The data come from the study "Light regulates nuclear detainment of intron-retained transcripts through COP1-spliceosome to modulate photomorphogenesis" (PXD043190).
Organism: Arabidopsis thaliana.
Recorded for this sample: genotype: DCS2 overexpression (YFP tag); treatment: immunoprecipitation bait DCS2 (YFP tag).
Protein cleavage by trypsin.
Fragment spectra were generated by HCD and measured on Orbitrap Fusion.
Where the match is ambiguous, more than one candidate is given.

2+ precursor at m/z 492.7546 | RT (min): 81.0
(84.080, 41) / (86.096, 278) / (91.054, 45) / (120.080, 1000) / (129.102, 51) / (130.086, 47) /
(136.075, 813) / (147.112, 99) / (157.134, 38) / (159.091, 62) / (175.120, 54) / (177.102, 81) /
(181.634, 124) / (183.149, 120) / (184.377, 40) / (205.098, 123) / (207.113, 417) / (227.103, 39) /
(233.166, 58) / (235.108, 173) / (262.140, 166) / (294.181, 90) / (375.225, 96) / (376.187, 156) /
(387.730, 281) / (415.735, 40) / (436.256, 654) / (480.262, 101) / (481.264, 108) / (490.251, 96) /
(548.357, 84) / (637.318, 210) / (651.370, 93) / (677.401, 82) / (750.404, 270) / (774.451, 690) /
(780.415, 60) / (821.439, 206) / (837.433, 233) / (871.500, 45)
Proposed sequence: YALFDLDK
Certainty: almost certain, 99%
Modifications: none
Monoisotopic mass: 983.4964 Da
Matched intensity: 55%
Backbone bonds with an ion: 7 of 7
Interpreted peaks: 147.11 = y1, 262.14 = y2, 375.23 = y3, 490.25 = y4, 637.32 = y5, 750.40 = y6, 821.44 = y7, 235.11 = b2, 129.10 = y1-H2O, 130.09 = y1-NH3, 207.11 = a2, 376.19 = int. LFD, 84.08 = imm K-NH3, 86.10 = imm L/I, 120.08 = imm F, 136.08 = imm Y